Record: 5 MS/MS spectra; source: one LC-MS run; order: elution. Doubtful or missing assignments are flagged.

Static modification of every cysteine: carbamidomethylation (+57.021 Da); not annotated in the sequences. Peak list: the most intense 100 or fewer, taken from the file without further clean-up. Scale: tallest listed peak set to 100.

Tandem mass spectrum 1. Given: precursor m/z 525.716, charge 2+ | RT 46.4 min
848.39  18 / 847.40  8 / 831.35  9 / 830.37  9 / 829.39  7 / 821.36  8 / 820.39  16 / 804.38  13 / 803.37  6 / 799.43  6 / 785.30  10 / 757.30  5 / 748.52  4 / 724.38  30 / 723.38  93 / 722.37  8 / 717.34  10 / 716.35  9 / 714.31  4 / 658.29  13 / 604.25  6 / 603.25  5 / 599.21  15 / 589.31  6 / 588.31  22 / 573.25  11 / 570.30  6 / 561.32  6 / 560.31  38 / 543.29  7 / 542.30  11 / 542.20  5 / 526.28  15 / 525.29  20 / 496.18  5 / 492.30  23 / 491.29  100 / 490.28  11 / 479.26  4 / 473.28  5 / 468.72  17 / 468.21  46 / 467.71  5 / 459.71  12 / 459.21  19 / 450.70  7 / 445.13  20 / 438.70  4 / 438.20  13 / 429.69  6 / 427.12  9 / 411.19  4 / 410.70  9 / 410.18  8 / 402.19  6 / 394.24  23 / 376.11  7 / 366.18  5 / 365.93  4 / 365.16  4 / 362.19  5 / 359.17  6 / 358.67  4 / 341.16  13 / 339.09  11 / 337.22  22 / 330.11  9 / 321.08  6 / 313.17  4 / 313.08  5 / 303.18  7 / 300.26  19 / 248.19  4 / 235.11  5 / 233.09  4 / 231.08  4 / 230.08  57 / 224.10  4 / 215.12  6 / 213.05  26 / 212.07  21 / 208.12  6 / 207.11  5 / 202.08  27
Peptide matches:
- DNYS(ph)PGWK(+4) [0.99]
Bond coverage: 5 of 7
Organism: Homo sapiens
Ions assigned: 202.08 a2, 212.07 b2-H2O, 213.05 b2-NH3, 230.08 b2, 231.08 b2+i, 337.22 y2, 341.16 int(PGW), 362.19 y6-H3PO4²⁺, 376.11 b3-NH3, 394.24 y3, 473.28 y4-H2O, 491.29 y4, 492.30 y4+i, 560.31 y5-H3PO4, 561.32 y5-H3PO4+i, 658.29 y5, 723.38 y6-H3PO4, 724.38 y6-H3PO4+i, 821.36 y6

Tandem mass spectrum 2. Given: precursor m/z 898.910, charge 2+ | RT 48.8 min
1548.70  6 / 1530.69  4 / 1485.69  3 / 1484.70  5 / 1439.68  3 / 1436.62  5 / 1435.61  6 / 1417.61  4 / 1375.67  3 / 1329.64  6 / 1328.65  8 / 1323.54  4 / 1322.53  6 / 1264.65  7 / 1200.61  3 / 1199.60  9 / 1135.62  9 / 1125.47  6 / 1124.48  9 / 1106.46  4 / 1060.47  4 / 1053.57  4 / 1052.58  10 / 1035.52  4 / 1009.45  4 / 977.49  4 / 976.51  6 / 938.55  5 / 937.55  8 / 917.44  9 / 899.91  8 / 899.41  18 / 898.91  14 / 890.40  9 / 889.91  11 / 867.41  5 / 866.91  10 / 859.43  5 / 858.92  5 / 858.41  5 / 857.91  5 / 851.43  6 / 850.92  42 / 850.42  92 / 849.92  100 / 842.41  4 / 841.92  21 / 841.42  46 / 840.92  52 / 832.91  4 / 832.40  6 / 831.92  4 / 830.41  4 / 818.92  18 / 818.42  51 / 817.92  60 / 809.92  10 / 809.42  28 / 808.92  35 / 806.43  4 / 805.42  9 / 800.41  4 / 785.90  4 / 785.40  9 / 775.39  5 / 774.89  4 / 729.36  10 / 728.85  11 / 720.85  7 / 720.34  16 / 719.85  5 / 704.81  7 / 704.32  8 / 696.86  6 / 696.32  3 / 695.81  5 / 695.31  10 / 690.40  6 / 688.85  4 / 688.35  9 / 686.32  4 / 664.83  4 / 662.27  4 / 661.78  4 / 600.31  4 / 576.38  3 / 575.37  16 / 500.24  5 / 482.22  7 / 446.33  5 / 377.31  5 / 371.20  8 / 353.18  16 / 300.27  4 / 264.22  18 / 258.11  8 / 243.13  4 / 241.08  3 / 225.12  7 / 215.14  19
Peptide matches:
- ELQEM(ox)DK(+4)DDES(ph)LIK(+4) [0.99]
Bond coverage: 8 of 13
Organism: Homo sapiens
Ions assigned: 215.14 a2, 225.12 b2-H2O, 243.13 b2, 258.11 int(QE), 264.22 y2, 353.18 b3-H2O, 371.20 b3, 377.31 y3, 446.33 y4-H3PO4, 482.22 b4-H2O, 500.24 b4, 575.37 y5-H3PO4, 576.38 y5-H3PO4+i, 600.31 y10-H3PO4²⁺, 661.78 b11-H3PO4²⁺, 662.27 b11-H3PO4²⁺+i, 664.83 y11-H3PO4²⁺, 690.40 y6-H3PO4, 704.81 y11-H2O²⁺, 728.85 y12-H3PO4²⁺, 785.40 y13-H3PO4²⁺, 785.90 y13-H3PO4²⁺+i, 805.42 y7-H3PO4, 806.43 y7-H3PO4+i, 849.92 p-H3PO4²⁺, 850.42 p-H3PO4²⁺+i, 850.92 p-H3PO4²⁺+2i, 851.43 p-H3PO4²⁺+3i, 866.91 p-CH4SO²⁺, 867.41 p-CH4SO²⁺+i, 889.91 p-H2O²⁺, 890.40 p-H2O²⁺+i, 898.91 p²⁺, 899.41 p²⁺+i, 899.91 p²⁺+2i, 937.55 y8-H3PO4, 938.55 y8-H3PO4+i, 1009.45 b8, 1035.52 y8, 1052.58 y9-H3PO4, 1053.57 y9-H3PO4+i, 1060.47 b9-CH4SO, 1106.46 b9-H2O, 1124.48 b9, 1125.47 b9+i, 1199.60 y10-H3PO4, 1200.61 y10-H3PO4+i, 1322.53 b11-H3PO4, 1323.54 b11-H3PO4+i, 1328.65 y11-H3PO4, 1435.61 b12-H3PO4, 1436.62 b12-H3PO4+i, 1548.70 b13-H3PO4

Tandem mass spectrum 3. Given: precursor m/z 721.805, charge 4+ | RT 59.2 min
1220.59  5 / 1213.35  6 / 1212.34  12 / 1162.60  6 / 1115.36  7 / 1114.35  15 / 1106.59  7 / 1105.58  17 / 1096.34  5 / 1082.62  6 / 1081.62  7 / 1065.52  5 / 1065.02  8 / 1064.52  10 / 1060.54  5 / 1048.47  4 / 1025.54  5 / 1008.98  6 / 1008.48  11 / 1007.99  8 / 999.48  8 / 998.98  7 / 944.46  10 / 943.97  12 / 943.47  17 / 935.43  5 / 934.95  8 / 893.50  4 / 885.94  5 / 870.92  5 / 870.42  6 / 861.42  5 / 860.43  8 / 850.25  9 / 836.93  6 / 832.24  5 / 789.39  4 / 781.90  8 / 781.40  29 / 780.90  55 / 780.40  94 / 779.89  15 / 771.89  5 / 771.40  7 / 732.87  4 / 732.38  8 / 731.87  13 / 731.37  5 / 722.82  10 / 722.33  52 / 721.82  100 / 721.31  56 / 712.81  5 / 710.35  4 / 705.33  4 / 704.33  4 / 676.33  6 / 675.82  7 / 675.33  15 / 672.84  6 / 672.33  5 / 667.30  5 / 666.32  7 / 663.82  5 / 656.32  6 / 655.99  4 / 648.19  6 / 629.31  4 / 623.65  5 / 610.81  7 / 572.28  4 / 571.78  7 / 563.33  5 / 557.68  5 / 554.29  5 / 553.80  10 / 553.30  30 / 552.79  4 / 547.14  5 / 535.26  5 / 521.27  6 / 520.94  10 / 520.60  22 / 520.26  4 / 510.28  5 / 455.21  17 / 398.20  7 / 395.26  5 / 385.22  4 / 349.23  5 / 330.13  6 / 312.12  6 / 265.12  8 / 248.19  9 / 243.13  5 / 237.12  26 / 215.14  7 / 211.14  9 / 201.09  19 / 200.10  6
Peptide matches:
- TYS(ph)DTDSCSDIPLEDPDR(+6)PVHCSK(+4) [0.70]
- TY(ph)SDTDSCSDIPLEDPDR(+6)PVHCSK(+4) [0.10]
- T(ph)YSDTDSCSDIPLEDPDR(+6)PVHCSK(+4) [0.05]
- TYSDT(ph)DSCSDIPLEDPDR(+6)PVHCSK(+4) [0.05]
Organism: Homo sapiens
Ions assigned, assuming the first: 211.14 int(IP), 215.14 int(LE-CO), 237.12 a2, 243.13 int(LE), 265.12 b2, 398.20 y3, 455.21 int(PLED), 520.60 y13³⁺, 520.94 y13³⁺+i, 521.27 y13³⁺+2i, 535.26 y4, 547.14 b4, 553.30 y9²⁺, 553.80 y9²⁺+i, 610.81 y10²⁺, 648.19 b5, 666.32 y11-H2O²⁺, 675.33 y11²⁺, 675.82 y11²⁺+i, 676.33 y11²⁺+2i, 731.37 y6, 731.87 y12²⁺, 732.38 y12²⁺+i, 771.40 y13-H2O²⁺, 771.89 y13-NH3²⁺, 780.40 y13²⁺, 780.90 y13²⁺+i, 781.40 y13²⁺+2i, 781.90 y13²⁺+3i, 832.24 b7-H2O, 836.93 y14²⁺, 850.25 b7, 885.94 y15-NH3²⁺, 893.50 y7, 1105.58 y9, 1106.59 y9+i, 1114.35 b10-H3PO4, 1115.36 b10-H3PO4+i, 1212.34 b10, 1213.35 b10+i, 1220.59 y10

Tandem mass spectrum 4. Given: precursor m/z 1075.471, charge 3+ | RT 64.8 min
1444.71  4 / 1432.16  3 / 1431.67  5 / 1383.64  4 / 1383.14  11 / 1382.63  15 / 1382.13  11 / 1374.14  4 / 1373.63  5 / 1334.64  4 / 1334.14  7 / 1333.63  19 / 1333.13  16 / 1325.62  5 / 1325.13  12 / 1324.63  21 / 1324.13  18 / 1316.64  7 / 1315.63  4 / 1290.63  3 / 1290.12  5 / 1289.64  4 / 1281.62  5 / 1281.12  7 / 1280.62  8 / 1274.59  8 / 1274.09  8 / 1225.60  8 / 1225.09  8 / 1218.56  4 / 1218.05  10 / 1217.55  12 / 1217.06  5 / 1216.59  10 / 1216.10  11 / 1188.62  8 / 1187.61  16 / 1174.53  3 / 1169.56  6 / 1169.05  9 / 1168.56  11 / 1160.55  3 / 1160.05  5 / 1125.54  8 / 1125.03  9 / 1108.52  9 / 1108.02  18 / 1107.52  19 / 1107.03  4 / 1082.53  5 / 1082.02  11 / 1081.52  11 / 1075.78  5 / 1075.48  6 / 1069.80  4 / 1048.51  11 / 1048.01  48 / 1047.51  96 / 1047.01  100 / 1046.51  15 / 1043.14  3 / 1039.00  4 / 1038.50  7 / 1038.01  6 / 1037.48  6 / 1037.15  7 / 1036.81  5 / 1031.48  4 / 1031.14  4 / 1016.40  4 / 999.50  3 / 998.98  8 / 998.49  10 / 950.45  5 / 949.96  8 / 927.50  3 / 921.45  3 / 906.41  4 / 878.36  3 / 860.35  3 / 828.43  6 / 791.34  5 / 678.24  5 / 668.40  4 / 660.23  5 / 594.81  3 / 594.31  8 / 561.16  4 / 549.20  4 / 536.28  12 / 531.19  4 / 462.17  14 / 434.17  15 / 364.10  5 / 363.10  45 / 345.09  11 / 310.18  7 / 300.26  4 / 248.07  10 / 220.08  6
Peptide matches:
- CSDVSELSSS(ph)PPGPYHQEPYVCK(+4)PEER(+6) [0.99]
Bond coverage: 19 of 26
Organism: Homo sapiens
Ions assigned: 220.08 a2, 248.07 b2, 310.18 y2, 345.09 b3-H2O, 363.10 b3, 364.10 b3+i, 434.17 a4, 462.17 b4, 531.19 b5-H2O, 536.28 y4, 549.20 b5, 594.31 y9²⁺, 594.81 y9²⁺+i, 660.23 b6-H2O, 668.40 y5, 678.24 b6, 791.34 b7, 828.43 y6, 860.35 b8-H2O, 878.36 b8, 921.45 y14²⁺, 927.50 y7, 949.96 y15²⁺, 950.45 y15²⁺+i, 998.49 y16²⁺, 1038.01 y17-H2O²⁺, 1047.01 y17²⁺, 1047.51 y17²⁺+i, 1048.01 y17²⁺+2i, 1048.51 y17²⁺+3i, 1081.52 y18-H3PO4²⁺, 1082.02 y18-H3PO4²⁺+i, 1082.53 y18-H3PO4²⁺+2i, 1125.03 y19-H3PO4²⁺, 1125.54 y19-H3PO4²⁺+i, 1168.56 y20-H3PO4²⁺, 1187.61 y9, 1188.62 y9+i, 1217.55 y20²⁺, 1218.05 y20²⁺+i, 1218.56 y20²⁺+2i, 1225.09 y21-H3PO4²⁺, 1225.60 y21-H3PO4²⁺+i, 1274.09 y21²⁺, 1274.59 y21²⁺+i, 1289.64 y22-H3PO4²⁺, 1316.64 y10, 1333.13 y23-H3PO4²⁺, 1333.63 y23-H3PO4²⁺+i, 1334.14 y23-H3PO4²⁺+2i, 1334.64 y23-H3PO4²⁺+3i, 1373.63 y23-NH3²⁺, 1374.14 y23-NH3²⁺+i, 1382.13 y23²⁺, 1382.63 y23²⁺+i, 1383.14 y23²⁺+2i, 1383.64 y23²⁺+3i, 1444.71 y11

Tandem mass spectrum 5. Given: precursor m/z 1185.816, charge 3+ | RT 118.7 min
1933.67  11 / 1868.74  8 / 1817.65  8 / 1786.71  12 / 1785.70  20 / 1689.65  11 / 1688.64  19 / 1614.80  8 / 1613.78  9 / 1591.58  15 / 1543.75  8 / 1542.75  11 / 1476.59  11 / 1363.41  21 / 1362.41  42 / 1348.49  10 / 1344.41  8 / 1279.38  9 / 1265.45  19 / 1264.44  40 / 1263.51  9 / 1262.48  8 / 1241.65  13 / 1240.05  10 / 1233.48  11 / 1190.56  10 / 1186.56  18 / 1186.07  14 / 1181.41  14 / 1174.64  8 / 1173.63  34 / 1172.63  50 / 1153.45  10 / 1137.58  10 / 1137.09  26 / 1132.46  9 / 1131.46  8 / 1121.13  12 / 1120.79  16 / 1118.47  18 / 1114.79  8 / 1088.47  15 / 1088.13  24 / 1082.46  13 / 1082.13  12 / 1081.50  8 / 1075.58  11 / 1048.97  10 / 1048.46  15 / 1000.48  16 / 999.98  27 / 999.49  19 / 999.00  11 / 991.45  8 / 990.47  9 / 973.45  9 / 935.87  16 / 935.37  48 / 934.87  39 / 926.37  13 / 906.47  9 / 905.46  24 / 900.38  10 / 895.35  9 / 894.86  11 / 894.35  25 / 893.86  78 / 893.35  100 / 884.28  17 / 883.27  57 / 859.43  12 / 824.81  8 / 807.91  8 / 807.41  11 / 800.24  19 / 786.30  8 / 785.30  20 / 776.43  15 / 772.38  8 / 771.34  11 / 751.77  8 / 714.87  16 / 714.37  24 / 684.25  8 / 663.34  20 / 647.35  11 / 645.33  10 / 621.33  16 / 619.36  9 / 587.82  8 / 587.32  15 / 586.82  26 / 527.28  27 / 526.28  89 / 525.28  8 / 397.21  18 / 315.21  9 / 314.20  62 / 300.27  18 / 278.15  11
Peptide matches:
- YFDEEFTAQMITIT(ph)PPDQDDSMECVDSER(+6) [0.90]
- YFDEEFTAQMIT(ph)ITPPDQDDSMECVDSER(+6) [0.10]
Bond coverage: 13 of 28
Organism: Homo sapiens
Ions assigned, assuming the first: 397.21 y3, 684.25 b5, 771.34 y6, 893.35 y15²⁺, 893.86 y15²⁺+i, 894.35 y15²⁺+2i, 900.38 y7, 934.87 y16-H3PO4²⁺, 935.37 y16-H3PO4²⁺+i, 935.87 y16-H3PO4²⁺+2i, 1118.47 y9, 1131.46 b9, 1132.46 b9+i, 1233.48 y10, 1262.48 b10, 1348.49 y11, 1476.59 y12, 1591.58 y13, 1688.64 y14, 1689.65 y14+i, 1785.70 y15, 1786.71 y15+i, 1868.74 y16-H3PO4

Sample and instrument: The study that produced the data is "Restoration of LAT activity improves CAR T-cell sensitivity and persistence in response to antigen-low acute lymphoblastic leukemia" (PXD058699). Species sampled: Homo sapiens. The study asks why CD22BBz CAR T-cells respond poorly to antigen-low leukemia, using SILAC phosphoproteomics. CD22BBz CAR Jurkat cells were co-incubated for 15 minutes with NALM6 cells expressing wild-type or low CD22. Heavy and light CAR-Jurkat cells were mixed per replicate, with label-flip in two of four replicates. Conditions of this sample: strain: Jurkat (CD22BBz CAR clone) co-incubated with NALM6; material: cells; time: 15 min co-incubation; extract: phosphopeptides (TiO2 and Fe-NTA enrichment); fraction: high pH fraction 5. Enzyme: trypsin. For these measurements the instrument was Q Exactive HF-X and fragmentation was done by HCD.